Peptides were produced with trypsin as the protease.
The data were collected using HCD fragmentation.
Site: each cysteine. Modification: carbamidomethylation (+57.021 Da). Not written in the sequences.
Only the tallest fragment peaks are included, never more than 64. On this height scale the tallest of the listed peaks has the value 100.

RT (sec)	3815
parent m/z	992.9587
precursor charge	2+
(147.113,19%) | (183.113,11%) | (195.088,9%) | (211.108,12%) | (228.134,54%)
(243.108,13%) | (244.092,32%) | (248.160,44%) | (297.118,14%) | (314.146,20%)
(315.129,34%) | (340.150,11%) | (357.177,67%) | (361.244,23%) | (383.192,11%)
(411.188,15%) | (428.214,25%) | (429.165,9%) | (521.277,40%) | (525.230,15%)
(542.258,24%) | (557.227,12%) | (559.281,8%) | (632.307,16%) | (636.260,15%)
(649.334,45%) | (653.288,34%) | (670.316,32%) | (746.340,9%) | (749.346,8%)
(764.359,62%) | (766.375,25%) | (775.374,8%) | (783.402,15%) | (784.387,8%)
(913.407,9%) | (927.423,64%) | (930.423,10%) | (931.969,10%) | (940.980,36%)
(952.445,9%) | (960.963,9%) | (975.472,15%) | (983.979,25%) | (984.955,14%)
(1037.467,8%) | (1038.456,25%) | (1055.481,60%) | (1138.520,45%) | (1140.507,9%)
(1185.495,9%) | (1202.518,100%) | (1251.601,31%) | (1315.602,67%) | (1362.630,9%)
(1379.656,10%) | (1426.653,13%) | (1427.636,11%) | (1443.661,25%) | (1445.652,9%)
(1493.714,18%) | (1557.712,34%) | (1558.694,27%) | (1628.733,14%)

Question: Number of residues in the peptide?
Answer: The peptide is 16 residues long.

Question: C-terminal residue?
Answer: Lysine, K.

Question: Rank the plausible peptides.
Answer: INEANQLM(+15.99)QYDQCLTK (99%)

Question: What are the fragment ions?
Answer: 147.113 is y(1), 248.160 is y(2), 361.244 is y(3), 521.277 is y(4), 649.334 is y(5), 764.359 is y(6), 927.423 is y(7), 1055.481 is y(8), 1202.518 is y(9), 1315.602 is y(10), 1443.661 is y(11), 1557.712 is y(12), 1628.733 is y(13), 228.134 is b(2), 357.177 is b(3), 428.214 is b(4), 542.258 is b(5), 670.316 is b(6), 783.402 is b(7), 632.307 is y(5)-NH3, 1037.467 is y(8)-H2O, 1038.456 is y(8)-NH3, 1138.520 is y(9)-CH4SO, 1185.495 is y(9)-NH3, 1251.601 is y(10)-CH4SO, 1379.656 is y(11)-CH4SO, 1493.714 is y(12)-CH4SO, 211.108 is b(2)-NH3, 340.150 is b(3)-NH3, 411.188 is b(4)-NH3, 525.230 is b(5)-NH3, 653.288 is b(6)-NH3, 766.375 is b(7)-NH3, 913.407 is b(8)-NH3, 960.963 is precursor-CH4SO^2, 243.108 is NQ internal, 244.092 is NE internal, 297.118 is NEA-H2O internal, 314.146 is ANQ internal, 315.129 is NEA internal

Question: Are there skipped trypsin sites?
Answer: Missed sites: 0.

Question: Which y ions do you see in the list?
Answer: y1, y2, y3, y4, y5, y6, y7, y8, y9, y10, y11, y12 and y13.

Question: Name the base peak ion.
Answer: The peak at m/z 1202.518 is assigned to y(9), which represents the last 9 residues (MQYDQCLTK), charge 1+.

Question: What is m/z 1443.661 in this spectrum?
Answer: The annotation at m/z 1443.661 is y(11), which stands for the last 11 residues (QLMQYDQCLTK), charge 1+.